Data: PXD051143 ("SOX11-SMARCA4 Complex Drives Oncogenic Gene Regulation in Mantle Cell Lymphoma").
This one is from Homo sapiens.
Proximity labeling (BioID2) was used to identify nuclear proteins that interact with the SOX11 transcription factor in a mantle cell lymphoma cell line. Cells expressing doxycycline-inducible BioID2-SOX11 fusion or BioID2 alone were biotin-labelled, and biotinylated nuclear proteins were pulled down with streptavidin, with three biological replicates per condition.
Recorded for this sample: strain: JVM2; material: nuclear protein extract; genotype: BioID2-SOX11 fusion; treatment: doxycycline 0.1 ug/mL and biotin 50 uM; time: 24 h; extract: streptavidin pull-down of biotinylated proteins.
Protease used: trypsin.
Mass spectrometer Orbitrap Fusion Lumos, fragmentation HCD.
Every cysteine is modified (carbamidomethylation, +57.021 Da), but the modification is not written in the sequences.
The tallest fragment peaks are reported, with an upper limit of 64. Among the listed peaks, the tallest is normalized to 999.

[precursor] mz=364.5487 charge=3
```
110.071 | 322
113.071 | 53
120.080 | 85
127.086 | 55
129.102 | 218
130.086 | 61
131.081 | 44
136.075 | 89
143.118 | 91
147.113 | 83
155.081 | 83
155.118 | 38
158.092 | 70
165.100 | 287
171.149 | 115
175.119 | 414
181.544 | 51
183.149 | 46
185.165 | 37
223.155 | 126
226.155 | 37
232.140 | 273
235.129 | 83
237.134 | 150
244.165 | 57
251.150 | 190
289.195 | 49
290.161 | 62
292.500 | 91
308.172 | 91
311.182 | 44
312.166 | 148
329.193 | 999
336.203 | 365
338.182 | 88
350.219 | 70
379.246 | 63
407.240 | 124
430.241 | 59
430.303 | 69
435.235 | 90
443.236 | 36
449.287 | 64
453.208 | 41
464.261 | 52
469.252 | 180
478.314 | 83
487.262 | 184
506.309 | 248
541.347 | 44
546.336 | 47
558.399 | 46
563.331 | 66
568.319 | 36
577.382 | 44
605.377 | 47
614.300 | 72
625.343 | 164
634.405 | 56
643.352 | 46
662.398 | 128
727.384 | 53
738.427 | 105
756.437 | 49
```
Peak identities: 110.071 -> imm. H; 127.086 -> int PG-28; 155.081 -> int PG; 158.092 -> y1-17; 165.100 -> y3^2+; 171.149 -> a2; 175.119 -> y1; 223.155 -> int HL-28; 232.140 -> y2; 235.129 -> y5-18^2+; 237.134 -> int VH; 251.150 -> int HL; 308.172 -> int HLG; 311.182 -> y3-18; 312.166 -> y3-17; 329.193 -> y3; 336.203 -> b3; 350.219 -> int VHL; 407.240 -> int VHLG; 430.241 -> y4; 449.287 -> b4; 469.252 -> y5-18; 478.314 -> a5; 487.262 -> y5; 506.309 -> b5; 568.319 -> y6-18; 577.382 -> a6; 605.377 -> b6; 625.343 -> y7-18; 634.405 -> a7; 643.352 -> y7; 662.398 -> b7; 738.427 -> y8-18; 756.437 -> y8
Candidate: VVHLGVGTPGR, 0.99
Modifications: none | Bonds covered: 8 of 10 | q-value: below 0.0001 | Protein match: Protein CMSS1 (CMSS1, Q9BQ75) | Residues: 205-215 | Species: Homo sapiens | Order not shown by the fragments: V1-H3